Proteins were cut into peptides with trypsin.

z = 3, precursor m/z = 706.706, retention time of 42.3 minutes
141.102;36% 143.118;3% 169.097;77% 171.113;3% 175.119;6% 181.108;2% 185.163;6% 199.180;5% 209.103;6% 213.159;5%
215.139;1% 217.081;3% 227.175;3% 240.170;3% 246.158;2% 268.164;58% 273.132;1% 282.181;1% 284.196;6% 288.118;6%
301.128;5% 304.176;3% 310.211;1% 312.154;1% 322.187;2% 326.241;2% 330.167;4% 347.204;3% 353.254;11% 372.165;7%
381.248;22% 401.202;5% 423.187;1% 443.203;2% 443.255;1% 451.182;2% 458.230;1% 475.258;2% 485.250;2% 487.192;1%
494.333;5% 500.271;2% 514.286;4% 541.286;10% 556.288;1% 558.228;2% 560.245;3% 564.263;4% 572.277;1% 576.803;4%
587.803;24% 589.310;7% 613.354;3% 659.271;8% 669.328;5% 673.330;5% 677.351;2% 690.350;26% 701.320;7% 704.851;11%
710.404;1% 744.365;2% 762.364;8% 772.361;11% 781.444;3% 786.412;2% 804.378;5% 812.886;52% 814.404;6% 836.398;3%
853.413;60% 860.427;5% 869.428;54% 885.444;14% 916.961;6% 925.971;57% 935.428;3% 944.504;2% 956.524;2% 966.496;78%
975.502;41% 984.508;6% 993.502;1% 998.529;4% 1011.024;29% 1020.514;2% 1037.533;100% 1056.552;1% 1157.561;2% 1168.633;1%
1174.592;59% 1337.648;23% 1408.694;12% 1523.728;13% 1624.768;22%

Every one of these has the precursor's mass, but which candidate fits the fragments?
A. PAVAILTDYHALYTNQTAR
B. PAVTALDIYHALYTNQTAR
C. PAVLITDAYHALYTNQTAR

C

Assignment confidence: confident
Fragment assignments: y1 = 175.119, y2 = 246.158, y3 = 347.204, y4 = 475.258, y5 = 589.310, y6 = 690.350, y7 = 853.413, y8 = 966.496, y9 = 1037.533, y10 = 1174.592, y10++ = 587.803, y11 = 1337.648, y11++ = 669.328, y12 = 1408.694, y12++ = 704.851, y13 = 1523.728, y13++ = 762.364, y14 = 1624.768, y14++ = 812.886, y15++ = 869.428, y16++ = 925.971, y17++ = 975.502, y18++ = 1011.024, b2 = 169.097, b3 = 268.164, b4 = 381.248, b5 = 494.333, b7 = 710.404, b8 = 781.444, b9 = 944.504, b10++ = 541.286, b11++ = 576.803, y4-NH3 = 458.230, y5-NH3 = 572.277, y6-NH3 = 673.330, y9-NH3 = 1020.514, y10-NH3 = 1157.561, y14-NH3++ = 804.378, y15-H2O++ = 860.427, y16-H2O++ = 916.961, a2 = 141.102, a3 = 240.170, a4 = 353.254, AV-CO internal = 143.118, AV internal = 171.113, HA-CO internal = 181.108, VL-CO internal = 185.163, LI-CO internal = 199.180, HA internal = 209.103, VL internal = 213.159, IT internal = 215.139, TD internal = 217.081, LI internal = 227.175, YH-CO internal = 273.132, AVL internal = 284.196, TDA internal = 288.118, YH internal = 301.128, ITD-H2O internal = 312.154, HAL internal = 322.187, VLI internal = 326.241, ITD internal = 330.167, AYH internal = 372.165, ITDA internal = 401.202, AYHA internal = 443.203, TDAY internal = 451.182, YHAL internal = 485.250, DAYH internal = 487.192